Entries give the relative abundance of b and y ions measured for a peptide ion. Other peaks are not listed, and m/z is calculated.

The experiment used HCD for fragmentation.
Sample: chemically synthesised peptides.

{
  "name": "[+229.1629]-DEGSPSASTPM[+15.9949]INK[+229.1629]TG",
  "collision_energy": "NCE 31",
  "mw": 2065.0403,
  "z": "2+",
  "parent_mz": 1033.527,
  "masses": [618.293,1005.560,474.240,1061.495,345.197,648.388,960.447,873.415,945.488,531.261,534.345,802.378,996.011,1448.762,761.472,1193.640,1106.608,1264.677,1418.667,724.884,1305.583,1592.815,715.346,1351.709,1535.794,1721.858],
  "heights": [100,46,44,40,38,36,29,27,25,21,20,18,17,16,13,11,7,4,4,3,3,3,2,2,2,2],
  "assignment": ["b4","y7","b2","b9","b1","y4","b8","b7","b14 2+","b3","y3","b6","b15 2+","y12","y5","y9","y8","y10","b12","y12 2+","b11","y14","b5","y11","y13","y15"]
}

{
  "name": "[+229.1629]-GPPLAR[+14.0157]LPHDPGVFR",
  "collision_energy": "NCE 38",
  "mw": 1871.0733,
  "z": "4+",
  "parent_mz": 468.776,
  "masses": [575.330,474.813,418.271,478.277,523.340,287.192,288.169,649.383,433.257,384.244,594.381,175.119,591.869,690.357,322.187,421.256,394.915,665.418,639.857,744.925,345.682,462.738,924.469],
  "heights": [100,75,68,66,53,49,41,31,24,21,18,17,17,16,14,12,11,11,4,4,2,1,1],
  "assignment": ["y5","b7 2+","b6 2+","y4","b8 2+","b1","y5 2+","b10 2+","b10 3+","b2","b4","y1","b9 2+","y6","y2","y3","b9 3+","b5","y11 2+","y13 2+","y6 2+","y8 2+","y8"]
}

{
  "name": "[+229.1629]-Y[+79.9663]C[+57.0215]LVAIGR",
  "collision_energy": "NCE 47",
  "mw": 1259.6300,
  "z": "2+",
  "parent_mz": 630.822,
  "masses": [175.119,633.231,746.315,473.200,232.140,416.262,845.383,515.330,916.420,628.414,788.445,1086.526],
  "heights": [100,86,72,41,40,40,39,18,18,10,9,3],
  "assignment": ["y1","b2","b3","b1","y2","y4","b4","y5","b5","y6","y7","b7"]
}

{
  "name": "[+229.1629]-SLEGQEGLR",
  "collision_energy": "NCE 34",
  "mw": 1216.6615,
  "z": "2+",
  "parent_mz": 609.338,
  "masses": [175.119,345.224,559.329,659.347,317.202,930.473,873.452,744.409,430.286,1043.557,616.350,901.474,788.390,474.267,288.203,602.326],
  "heights": [100,60,49,35,33,27,26,23,21,15,14,12,11,5,3,3],
  "assignment": ["y1","y3","b3","y6","b1","b7","b6","b5","b2","b8","b4","y8","y7","y4","y2","y5"]
}

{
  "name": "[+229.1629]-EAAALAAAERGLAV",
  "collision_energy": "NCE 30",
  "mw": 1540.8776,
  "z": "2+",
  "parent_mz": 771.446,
  "masses": [712.907,359.213,501.287,1183.679,685.408,857.484,592.335,756.445,1041.605,572.324,515.330,1112.642,827.482,677.388,786.447,970.568,430.250,1027.562,898.520,620.846],
  "heights": [100,89,65,65,64,61,58,55,52,49,46,46,45,44,42,39,38,27,24,23],
  "assignment": ["b13 2+","b1","b3","y13","b5","y9","b10 2+","b6","y11","b4","y5","y12","b7","b12 2+","y8","y10","b2","b9","b8","b11 2+"]
}

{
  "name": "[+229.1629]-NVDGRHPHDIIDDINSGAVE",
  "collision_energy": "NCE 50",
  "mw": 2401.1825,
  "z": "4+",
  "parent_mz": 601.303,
  "masses": [629.318,558.308,419.881,148.060,454.749,386.219,344.213,247.129,857.429,571.804,685.860,771.431,799.915,443.282,457.576,381.539,503.275,615.330,742.402,571.955,533.613,908.490],
  "heights": [100,73,67,49,25,21,20,17,17,15,12,9,9,8,6,5,5,4,4,3,2,2],
  "assignment": ["b9 2+","b3","b9 3+","y1","b6 2+","b5 2+","b1","y2","b13 2+","b8 2+","b10 2+","b5","b12 2+","b2","b10 3+","b8 3+","b7 2+","b4","b11 2+","b13 3+","b12 3+","b6"]
}

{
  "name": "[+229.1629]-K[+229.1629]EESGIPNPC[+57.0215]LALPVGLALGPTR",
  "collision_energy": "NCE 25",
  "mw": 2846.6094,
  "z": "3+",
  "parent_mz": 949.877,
  "masses": [980.589,934.521,877.979,1102.651,873.490,657.377,551.829,842.461,767.942,1164.710,1313.747,1093.673,785.919,490.798,1534.877,1277.794,784.468,430.241,1745.973,547.340,600.355,614.362,1032.582,543.325,705.903,883.536,1117.635,1209.695,495.287,727.446,989.567,1061.093,1153.153,1437.825,1868.035],
  "heights": [100,94,69,49,38,32,31,31,28,22,18,17,14,9,9,8,6,5,5,4,4,4,4,3,3,3,3,3,1,1,1,1,1,1,1],
  "assignment": ["y10","b13 2+","b12 2+","b6","y17 2+","b8 2+","b6 2+","b11 2+","y15 2+","y12","b8","y11","b10 2+","y10 2+","y15","y13","y8","y4","y17","y11 2+","b7 2+","y6","b15 2+","y5","b9 2+","y9","b17 2+","b19 2+","b5 2+","y7","b5","b16 2+","b18 2+","y14","b13"]
}

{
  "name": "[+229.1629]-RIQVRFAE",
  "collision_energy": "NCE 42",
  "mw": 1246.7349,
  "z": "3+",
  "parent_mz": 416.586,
  "masses": [148.060,314.211,363.745,193.639,499.355,621.336,219.098,522.267,749.394,386.271,726.482,862.478,627.414,250.181,441.795,366.166],
  "heights": [100,63,38,33,31,29,21,21,17,15,15,15,10,6,6,4],
  "assignment": ["y1","b3 2+","b4 2+","b1 2+","b2","y5","y2","y4","y6","b1","b4","y7","b3","b2 2+","b5 2+","y3"]
}

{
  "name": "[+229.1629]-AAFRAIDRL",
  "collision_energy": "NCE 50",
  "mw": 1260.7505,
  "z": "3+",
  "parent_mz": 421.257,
  "masses": [301.207,372.244,403.230,288.203,338.211,519.313,587.351,516.314,487.785,373.729,132.102,746.451],
  "heights": [100,86,26,24,24,13,8,6,4,3,2,2],
  "assignment": ["b1","b2","y3","y2","b4 2+","b3","y5","y4","b7 2+","b5 2+","y1","b5"]
}

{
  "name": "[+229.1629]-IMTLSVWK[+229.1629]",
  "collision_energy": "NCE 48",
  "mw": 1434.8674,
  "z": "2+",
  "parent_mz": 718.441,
  "masses": [343.254,474.295,575.342,376.276,562.355,775.459,688.427,748.456,661.423,861.540,874.527,962.587,1093.628],
  "heights": [100,67,58,53,48,33,28,15,14,4,2,2,2],
  "assignment": ["b1","b2","b3","y1","y2","b5","b4","y4","y3","y5","b6","y6","y7"]
}

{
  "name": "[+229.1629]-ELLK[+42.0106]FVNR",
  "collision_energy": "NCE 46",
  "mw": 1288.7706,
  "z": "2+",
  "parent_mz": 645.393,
  "masses": [359.213,175.119,472.297,585.381,755.486,535.299,931.572,705.404,289.162,818.488,902.555,388.230],
  "heights": [100,91,86,78,75,22,21,16,15,15,12,11],
  "assignment": ["b1","y1","b2","b3","b4","y4","y7","y5","y2","y6","b5","y3"]
}